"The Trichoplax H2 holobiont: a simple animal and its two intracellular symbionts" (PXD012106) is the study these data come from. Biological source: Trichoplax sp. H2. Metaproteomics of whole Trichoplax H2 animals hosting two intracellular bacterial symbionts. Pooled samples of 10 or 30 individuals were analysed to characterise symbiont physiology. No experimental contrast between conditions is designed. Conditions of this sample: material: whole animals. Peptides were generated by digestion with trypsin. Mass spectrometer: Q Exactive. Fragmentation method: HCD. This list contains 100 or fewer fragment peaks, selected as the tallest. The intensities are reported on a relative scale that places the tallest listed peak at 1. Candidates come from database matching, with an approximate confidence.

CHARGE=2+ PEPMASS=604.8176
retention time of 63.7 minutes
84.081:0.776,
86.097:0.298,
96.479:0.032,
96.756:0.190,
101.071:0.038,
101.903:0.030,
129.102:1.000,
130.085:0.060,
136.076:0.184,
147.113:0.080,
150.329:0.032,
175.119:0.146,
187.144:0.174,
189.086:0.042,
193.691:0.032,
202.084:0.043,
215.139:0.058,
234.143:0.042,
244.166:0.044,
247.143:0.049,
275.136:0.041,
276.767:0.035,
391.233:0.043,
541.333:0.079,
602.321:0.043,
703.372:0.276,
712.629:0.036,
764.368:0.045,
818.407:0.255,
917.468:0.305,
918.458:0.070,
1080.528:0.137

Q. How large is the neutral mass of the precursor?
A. (m/z − 1.00728) × 2 = 1207.621 Da.

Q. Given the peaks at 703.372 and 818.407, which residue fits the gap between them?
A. The distance between the peaks is 115.035, which fits the residue mass of aspartate (D), 115.027.

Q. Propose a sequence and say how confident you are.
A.
- KYVDTGAGLER	99%

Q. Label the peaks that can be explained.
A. 84.081 (imm(K-NH3)), 917.468 (y9), 86.097 (imm(L/I)), 703.372 (y7), 818.407 (y8), 136.076 (imm(Y)), 175.119 (y1), 1080.528 (y10), 391.233 (b3), 602.321 (y6), 275.136 (b2-NH3)

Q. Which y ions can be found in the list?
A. y1, y6, y7, y8, y9 and y10.

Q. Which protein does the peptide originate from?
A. Alanine--tRNA ligase (TRIADDRAFT_23916, B3RVT0, Trichoplax adhaerens), residues 237 to 247.

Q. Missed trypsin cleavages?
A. 1 in total, after K1.

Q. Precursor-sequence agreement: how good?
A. Against the calculated m/z of 604.8171, the error is +0.8 ppm.